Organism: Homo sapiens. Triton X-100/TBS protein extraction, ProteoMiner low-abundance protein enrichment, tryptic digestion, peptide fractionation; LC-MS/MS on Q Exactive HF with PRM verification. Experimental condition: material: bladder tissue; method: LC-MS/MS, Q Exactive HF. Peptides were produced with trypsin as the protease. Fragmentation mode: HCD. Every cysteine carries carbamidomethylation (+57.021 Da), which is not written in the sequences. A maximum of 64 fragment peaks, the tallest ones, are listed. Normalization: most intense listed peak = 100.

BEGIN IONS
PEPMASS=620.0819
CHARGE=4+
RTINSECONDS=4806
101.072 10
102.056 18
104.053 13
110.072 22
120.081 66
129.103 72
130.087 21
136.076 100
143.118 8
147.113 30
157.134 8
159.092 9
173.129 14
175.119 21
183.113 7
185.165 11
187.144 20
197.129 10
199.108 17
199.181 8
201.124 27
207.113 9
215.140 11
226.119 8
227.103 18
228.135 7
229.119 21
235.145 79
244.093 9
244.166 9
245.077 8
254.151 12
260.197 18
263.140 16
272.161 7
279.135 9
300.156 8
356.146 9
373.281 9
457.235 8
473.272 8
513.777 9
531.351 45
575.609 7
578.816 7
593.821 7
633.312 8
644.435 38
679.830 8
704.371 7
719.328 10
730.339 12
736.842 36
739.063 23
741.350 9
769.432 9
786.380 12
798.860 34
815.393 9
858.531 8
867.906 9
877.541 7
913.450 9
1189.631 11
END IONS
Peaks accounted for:
| m/z | ion |
|---|---|
| 136.08 | immonium Y |
| 235.15 | a2 |
| 129.10 | y1-H2O |
| 531.35 | y5 |
| 644.44 | y6 |
| 147.11 | y1 |
| 739.06 | y20+++ |
| 130.09 | y1-NH3 |
| 187.14 | y3++ |
| 102.06 | immonium E |
| 260.20 | y2 |
| 263.14 | b2 |
| 254.15 | internal LGT-H2O |
| 1189.63 | y11 |
| 867.91 | b15++ |
| 815.39 | b7-H2O |
| 356.15 | internal PEE |
| 373.28 | y3 |
| 858.53 | y8 |
| 272.16 | internal LGT |
Proposed peptide: YVPEESKDKVISDEDVLGTLLK (fairly high)
Elemental formula: C110H181N25O39
Explained intensity: 49%
Bond coverage: 9 of 21
Protein: SET domain-containing protein 9 (SETD9, Q8NE22)
Order taken from the database: Y1-V2, P3-I11, S12-E14, G18-T19